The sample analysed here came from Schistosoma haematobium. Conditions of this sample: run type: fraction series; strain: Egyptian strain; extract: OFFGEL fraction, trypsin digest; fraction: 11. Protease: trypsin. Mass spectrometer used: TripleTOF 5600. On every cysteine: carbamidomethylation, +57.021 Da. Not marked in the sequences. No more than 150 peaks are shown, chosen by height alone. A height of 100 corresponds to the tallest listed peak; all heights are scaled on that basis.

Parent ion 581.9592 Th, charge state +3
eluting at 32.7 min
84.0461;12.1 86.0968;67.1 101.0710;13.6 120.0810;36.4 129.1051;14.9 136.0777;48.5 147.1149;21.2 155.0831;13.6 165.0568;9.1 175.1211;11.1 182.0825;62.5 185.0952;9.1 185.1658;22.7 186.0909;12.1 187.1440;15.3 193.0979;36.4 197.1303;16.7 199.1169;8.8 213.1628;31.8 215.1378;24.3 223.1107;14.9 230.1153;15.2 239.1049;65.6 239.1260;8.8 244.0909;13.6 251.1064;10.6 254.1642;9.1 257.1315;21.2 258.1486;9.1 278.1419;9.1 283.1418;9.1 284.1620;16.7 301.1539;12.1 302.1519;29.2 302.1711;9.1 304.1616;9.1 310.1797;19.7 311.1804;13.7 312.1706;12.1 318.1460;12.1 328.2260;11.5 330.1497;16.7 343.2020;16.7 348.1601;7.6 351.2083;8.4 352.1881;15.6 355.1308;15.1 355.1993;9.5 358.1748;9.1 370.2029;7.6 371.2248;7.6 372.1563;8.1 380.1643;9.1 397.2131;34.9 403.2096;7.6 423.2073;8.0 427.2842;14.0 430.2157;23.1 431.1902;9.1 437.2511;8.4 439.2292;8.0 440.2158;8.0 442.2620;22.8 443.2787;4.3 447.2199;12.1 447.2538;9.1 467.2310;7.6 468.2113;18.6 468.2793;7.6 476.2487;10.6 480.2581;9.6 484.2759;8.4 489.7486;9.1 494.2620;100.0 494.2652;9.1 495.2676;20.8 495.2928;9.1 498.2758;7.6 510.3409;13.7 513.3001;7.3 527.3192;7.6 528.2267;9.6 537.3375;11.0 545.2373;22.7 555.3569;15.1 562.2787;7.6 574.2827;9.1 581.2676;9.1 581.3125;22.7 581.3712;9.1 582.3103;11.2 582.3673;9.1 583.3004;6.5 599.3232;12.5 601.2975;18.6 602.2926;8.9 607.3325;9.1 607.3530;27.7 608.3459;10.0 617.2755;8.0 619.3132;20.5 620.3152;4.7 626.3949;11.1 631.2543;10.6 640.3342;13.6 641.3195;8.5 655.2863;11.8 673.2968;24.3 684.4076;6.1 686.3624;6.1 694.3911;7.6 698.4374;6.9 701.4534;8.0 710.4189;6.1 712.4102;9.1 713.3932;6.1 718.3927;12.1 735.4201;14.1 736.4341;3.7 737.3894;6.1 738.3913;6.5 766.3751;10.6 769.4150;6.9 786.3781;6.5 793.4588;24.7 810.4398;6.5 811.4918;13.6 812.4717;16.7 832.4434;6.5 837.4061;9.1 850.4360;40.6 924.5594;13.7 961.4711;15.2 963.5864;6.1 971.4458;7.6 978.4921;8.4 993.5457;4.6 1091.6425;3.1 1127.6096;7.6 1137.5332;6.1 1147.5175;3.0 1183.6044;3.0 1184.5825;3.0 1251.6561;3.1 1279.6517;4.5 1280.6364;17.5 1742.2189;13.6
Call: LTSYPGFQDQLPSYK
Certainty: very high, 99%
PTMs: none
Elemental formula: C81H118N18O25
Mass error: +2.4 ppm
Intensity explained: 39%
Backbone bonds with an ion: 13 of 14
Neutral mass: 1742.856 Da
Residues the ladder does not order: L1-T2
Ion assignments: y4 = 494.26; Imm-L/I = 86.10; Imm-Y = 136.08; y7 = 850.44; Imm-F = 120.08; y3 = 397.21; PGF internal = 302.15; y5 = 607.35; b2 = 215.14; PGFQDQ internal = 673.30; PGFQD internal = 545.24; y1 = 147.11; y4 M+1 = 495.27; b6 = 619.31; y2 = 310.18; b6-H2O = 601.30; b2-H2O = 197.13; b3-H2O = 284.16; a2 = 187.14; y8-NH3 = 961.47; y6 = 735.42; Imm-Q = 101.07; y11(2+) = 640.33; y6-NH3 = 718.39; Imm-Q-NH3 = 84.05; YPG internal = 318.15; b4-H2O = 447.22; y4-H2O = 476.25; b7 = 766.38; y8(2+) = 489.75; b3 = 302.17; y4-NH3(2+) = 239.13; y8 = 978.49; QDQ internal = 372.16; SYP internal = 348.16; b5 = 562.28; b10 = 1137.53; b6 M+1 = 620.32; y11 = 1279.65